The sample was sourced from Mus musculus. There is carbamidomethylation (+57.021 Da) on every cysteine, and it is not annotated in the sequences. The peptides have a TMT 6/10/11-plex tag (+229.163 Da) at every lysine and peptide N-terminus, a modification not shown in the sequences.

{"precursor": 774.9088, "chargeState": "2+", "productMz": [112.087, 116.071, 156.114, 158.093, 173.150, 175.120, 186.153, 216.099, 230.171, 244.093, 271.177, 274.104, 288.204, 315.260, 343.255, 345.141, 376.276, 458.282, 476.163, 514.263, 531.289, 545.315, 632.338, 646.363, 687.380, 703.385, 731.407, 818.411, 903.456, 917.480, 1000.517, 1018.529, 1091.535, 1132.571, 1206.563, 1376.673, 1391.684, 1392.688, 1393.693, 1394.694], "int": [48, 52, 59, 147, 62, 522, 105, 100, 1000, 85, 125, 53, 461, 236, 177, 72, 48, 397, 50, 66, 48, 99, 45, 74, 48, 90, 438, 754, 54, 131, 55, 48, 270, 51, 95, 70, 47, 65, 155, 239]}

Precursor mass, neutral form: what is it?
Applying (m/z − 1.00728) × 2 yields 1547.803 Da.

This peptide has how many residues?
Residue count: 12.

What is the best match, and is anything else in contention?
* IDSTGN(deam)VTNELR (0.99)

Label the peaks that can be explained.
175.120 [y1]; 288.204 [y2]; 531.289 [y4]; 632.338 [y5]; 731.407 [y6]; 903.456 [y8]; 1091.535 [y10]; 1206.563 [y11]; 343.255 [b1]; 458.282 [b2]; 545.315 [b3]; 646.363 [b4]; 703.385 [b5]; 818.411 [b6]; 917.480 [b7]; 1018.529 [b8]; 1132.571 [b9]; 158.093 [y1-NH3]; 271.177 [y2-NH3]; 514.263 [y4-NH3]; 1000.517 [b8-H2O]; 315.260 [a1]; 216.099 [internal TN]; 244.093 [internal NE]; 274.104 [internal TGN(deam)]; 345.141 [internal TNE]; 112.087 [R-NH3 immonium]; 230.171 [whole tag]